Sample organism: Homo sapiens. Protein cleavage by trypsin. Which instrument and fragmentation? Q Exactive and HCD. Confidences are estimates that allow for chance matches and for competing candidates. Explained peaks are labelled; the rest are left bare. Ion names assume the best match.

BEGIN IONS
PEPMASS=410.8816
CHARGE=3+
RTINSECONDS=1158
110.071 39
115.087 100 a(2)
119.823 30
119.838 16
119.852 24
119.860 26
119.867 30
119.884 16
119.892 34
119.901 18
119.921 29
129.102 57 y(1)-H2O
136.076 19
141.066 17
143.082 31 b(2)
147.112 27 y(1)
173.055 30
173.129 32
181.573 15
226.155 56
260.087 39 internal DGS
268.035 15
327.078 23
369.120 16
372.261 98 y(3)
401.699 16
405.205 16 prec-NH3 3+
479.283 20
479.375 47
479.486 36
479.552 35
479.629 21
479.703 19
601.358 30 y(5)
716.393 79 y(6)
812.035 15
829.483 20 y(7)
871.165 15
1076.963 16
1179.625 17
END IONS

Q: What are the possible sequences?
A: AADGSLDTQPKK
Conf.: near certain

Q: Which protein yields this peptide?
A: Transcription factor E2-alpha (TCF3, P15923), residues 161 to 172.